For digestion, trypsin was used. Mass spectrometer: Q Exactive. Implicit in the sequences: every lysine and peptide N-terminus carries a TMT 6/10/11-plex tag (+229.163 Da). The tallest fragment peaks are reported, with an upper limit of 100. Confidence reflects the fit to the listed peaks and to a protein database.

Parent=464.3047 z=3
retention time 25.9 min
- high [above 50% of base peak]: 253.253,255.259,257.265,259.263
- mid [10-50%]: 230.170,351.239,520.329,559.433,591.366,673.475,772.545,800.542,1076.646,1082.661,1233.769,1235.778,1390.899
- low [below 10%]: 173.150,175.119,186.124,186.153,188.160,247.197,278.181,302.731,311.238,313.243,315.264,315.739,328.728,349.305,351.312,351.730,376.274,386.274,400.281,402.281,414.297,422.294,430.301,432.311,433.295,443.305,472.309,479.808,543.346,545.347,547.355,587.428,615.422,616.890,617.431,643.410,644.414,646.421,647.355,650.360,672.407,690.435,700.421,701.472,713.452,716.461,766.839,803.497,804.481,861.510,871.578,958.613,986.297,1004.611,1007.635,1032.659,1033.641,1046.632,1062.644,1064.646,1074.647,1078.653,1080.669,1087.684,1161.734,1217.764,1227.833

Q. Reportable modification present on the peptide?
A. None to report.

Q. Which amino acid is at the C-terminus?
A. K, lysine.

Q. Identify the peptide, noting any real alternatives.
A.
1) KNVASGK 0.99

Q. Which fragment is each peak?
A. 772.55 -> a3; 1390.90 -> p; 230.17 -> tag ion; 591.37 -> y4; 520.33 -> y3; 673.48 -> a2; 351.24 -> b2^2+; 800.54 -> b3; 559.43 -> a1; 871.58 -> b4; 804.48 -> y6; 587.43 -> b1; 433.30 -> y2; 690.44 -> y5; 701.47 -> b2; 376.27 -> y1; 479.81 -> b5^2+; 958.61 -> b5

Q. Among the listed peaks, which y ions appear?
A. y1, y2, y3, y4, y5 and y6.

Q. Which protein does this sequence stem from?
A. Histone H1 (P08283, Pisum sativum), residues 112 to 118; number of other genes with the same peptide: 19.

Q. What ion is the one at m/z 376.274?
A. The m/z 376.274 peak is y1, meaning the last residue (K), charge 1+.

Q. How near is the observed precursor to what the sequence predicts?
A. With a calculated m/z of 464.3044, the error comes to +0.7 ppm.